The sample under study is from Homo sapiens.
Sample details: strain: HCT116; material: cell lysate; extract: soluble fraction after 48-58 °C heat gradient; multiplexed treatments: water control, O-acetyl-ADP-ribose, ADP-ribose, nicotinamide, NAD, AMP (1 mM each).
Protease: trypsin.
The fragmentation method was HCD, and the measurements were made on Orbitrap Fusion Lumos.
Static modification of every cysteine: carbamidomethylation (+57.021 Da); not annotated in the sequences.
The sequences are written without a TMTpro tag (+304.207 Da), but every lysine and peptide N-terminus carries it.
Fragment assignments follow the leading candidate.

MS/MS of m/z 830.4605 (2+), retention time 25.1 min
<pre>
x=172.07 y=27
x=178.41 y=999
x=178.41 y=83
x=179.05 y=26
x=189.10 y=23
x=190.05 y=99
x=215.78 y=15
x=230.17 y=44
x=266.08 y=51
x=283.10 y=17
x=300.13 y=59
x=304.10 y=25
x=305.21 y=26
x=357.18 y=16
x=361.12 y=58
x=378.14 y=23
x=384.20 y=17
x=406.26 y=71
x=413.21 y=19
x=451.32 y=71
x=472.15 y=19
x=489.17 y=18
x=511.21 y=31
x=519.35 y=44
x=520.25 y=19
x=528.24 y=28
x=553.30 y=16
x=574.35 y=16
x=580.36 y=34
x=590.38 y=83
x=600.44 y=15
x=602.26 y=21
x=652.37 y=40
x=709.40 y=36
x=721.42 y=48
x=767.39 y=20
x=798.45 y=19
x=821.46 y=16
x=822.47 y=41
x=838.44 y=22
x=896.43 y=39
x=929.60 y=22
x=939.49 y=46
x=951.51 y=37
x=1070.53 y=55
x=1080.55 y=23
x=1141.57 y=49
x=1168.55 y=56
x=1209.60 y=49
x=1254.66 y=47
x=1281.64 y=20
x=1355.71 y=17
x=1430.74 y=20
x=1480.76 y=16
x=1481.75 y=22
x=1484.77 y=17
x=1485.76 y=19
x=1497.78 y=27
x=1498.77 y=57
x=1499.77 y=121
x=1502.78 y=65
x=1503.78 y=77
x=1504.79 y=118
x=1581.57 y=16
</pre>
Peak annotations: 451.32 = y1+ +K, 580.36 = y2+ +E, 709.40 = y3+ +E, 838.44 = y4+ +E, 939.49 = y5+ +T, 1070.53 = y6+ +M, 1141.57 = y7+ +A, 1254.66 = y8+ +L, 406.26 = b1+ +T, 519.35 = b2+ +L, 590.38 = b3+ +A, 721.42 = b4+ +M, 822.47 = b5+ +T, 951.51 = b6+ +E, 1080.55 = b7+ +E, 1209.60 = b8+ +E, 821.46 = parent-H2O++, 305.21 = whole tag
Top hit: TLAMTEEEK [99%]
Chemical formula: C59[13C]14H124N12[15N]4O24S; Monoisotopic mass: 1658.9046 Da; Matched intensity: 24%; Cleavages seen: 8 of 8; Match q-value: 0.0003; Protein: Elongation factor Tu, mitochondrial (TUFM, P49411); Residues: 442-450; Organism: Homo sapiens; Observed mass: 1658.906 Da; Peptide ends: one end was not made by the enzyme; Residues whose order the peaks leave open: none